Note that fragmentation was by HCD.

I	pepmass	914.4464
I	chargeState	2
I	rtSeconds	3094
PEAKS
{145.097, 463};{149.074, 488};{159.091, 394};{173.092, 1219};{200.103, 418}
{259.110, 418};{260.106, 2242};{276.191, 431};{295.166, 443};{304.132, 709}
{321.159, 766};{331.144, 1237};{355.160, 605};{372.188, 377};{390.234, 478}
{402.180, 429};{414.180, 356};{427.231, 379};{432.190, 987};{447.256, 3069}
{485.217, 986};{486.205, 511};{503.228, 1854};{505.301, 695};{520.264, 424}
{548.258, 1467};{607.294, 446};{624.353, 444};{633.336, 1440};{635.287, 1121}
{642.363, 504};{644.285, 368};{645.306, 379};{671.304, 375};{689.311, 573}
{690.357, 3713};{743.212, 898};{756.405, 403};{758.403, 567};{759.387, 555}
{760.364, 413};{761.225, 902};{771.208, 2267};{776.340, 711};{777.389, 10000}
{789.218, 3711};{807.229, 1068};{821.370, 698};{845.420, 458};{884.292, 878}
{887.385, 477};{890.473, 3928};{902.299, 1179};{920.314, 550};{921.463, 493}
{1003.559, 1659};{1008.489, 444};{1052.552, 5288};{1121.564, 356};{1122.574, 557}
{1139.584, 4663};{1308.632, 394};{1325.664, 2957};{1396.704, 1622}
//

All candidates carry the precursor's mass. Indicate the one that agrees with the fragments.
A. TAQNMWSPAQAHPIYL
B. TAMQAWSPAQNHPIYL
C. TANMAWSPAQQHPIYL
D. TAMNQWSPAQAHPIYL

B; TAMQAWSPAQNHPIYL. How many b and y ions does each candidate match? 4 for A, 14 for B, 4 for C and 5 for D.

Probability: 0.99
Fragment annotation: 145.097 -> a2, 159.091 -> Imm-W, 173.092 -> b2, 295.166 -> y2, 304.132 -> b3, 331.144 -> AMQ internal, 402.180 -> AMQA internal, 414.180 -> b4-H2O, 432.190 -> b4, 485.217 -> b5-H2O, 486.205 -> b5-NH3, 503.228 -> b5, 505.301 -> y4, 548.258 -> PAQNH internal, 642.363 -> y5, 645.306 -> PAQNHP internal, 671.304 -> b6-H2O, 689.311 -> b6, 756.405 -> y6, 776.340 -> b7, 1052.552 -> y9, 1121.564 -> y10-H2O, 1139.584 -> y10, 1308.632 -> y11-NH3, 1325.664 -> y11, 1396.704 -> y12